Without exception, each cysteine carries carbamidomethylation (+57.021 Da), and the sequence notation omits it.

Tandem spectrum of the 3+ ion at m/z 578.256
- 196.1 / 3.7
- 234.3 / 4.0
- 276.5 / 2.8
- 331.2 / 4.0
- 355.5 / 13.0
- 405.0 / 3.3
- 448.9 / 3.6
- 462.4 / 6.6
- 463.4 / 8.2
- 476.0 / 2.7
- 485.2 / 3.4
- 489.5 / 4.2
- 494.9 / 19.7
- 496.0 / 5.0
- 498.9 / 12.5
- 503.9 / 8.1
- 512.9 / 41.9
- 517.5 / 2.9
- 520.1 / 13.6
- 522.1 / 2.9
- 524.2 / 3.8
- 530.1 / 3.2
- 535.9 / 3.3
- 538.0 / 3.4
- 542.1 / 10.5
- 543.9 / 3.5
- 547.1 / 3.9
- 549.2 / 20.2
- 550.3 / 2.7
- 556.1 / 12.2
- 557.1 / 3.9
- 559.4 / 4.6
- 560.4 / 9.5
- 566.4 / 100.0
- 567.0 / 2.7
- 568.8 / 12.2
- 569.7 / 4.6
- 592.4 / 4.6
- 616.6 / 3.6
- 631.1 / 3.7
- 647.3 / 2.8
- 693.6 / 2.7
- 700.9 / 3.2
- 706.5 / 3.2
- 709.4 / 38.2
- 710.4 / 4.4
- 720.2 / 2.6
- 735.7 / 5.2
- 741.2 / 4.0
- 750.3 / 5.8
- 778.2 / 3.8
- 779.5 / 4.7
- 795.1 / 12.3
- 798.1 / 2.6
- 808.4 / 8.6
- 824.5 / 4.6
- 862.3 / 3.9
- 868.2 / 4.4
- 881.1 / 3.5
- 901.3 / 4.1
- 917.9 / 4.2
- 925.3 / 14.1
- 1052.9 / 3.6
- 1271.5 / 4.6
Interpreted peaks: 234.3 y2 +SK | 462.4 y4 +EV | 549.2 y5 +S | 709.4 y6 +C | 355.5 y6++ | 808.4 y7 +V | 405.0 y7++ | 543.9 y9++ +DY | 795.1 y13++ | 647.3 b6 | 925.3 b8 +DY | 463.4 b8++ | 512.9 b9++ +V | 1271.5 b11 +CS | 700.9 b12++ +E | 750.3 b13++ +V | 503.9 b9-H2O++ | 550.3 y5 M+1 | 710.4 y6 M+1
Top hit: GSTTHYDYVCSEVSK [firm]
Theoretical neutral mass: 1731.7410 Da
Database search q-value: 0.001
Taxon: Acetobacterium wieringae
Precursor neutral mass: 1731.746 Da
Stretches of unproven order: G1-S2, T3-Y6, D7-Y8, S14-K15

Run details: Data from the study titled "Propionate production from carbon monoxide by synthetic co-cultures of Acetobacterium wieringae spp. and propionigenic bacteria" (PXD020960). Species listed for the study: Acetobacterium wieringae and Anaerotignum neopropionicum DSM 3847. Experimental condition: strain: Acetobacterium wieringae strain JM + Anaerotignum neopropionicum DSM 3847; material: cell pellet; treatment: carbon monoxide with 20 mM acetate; medium: basal medium with 1 mM formate, 0.1 g/L yeast extract, 20 mM acetate, CO/N2/CO2 (50:30:20) headspace; time: day 15; extract: SDS lysate, in-gel trypsin digest; fraction: gel slice 4. Proteolytic enzyme: trypsin. Mass spectrometer LTQ Orbitrap, fragmentation CID. MS2 resolution: low (0.5 m/z tolerance).